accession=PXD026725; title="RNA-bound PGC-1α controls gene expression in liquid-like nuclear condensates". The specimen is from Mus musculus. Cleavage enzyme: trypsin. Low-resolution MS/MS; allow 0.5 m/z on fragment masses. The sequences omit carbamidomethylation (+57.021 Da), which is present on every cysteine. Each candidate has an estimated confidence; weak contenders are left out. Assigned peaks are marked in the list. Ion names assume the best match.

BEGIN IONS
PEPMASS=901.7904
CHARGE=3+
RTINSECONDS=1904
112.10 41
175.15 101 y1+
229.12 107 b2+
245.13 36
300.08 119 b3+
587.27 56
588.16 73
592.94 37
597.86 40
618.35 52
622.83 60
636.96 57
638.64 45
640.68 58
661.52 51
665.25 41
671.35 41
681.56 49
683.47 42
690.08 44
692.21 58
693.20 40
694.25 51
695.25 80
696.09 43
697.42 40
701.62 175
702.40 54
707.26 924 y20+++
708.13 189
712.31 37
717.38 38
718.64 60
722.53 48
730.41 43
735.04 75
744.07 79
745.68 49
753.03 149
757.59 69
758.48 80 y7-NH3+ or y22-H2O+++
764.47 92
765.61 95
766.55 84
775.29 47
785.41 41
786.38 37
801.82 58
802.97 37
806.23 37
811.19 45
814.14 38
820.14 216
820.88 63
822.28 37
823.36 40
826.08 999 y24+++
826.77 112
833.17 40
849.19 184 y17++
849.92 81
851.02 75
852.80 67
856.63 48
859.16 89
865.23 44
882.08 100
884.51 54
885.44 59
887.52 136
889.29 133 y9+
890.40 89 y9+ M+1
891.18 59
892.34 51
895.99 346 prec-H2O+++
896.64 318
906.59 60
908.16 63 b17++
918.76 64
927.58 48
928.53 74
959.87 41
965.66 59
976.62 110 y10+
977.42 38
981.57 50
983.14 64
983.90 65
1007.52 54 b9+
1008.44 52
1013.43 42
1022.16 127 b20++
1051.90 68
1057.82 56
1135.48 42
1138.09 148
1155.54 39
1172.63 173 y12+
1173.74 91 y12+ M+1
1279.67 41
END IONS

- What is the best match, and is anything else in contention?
  LDAIGDHERPAAREPVSGGNVQATSR, probability 0.99

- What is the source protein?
  Xin actin-binding repeat-containing protein 1 (Xirp1, O70373), residues 103 to 128.

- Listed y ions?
  y1, y9, y10, y12, y17, y20 and y24.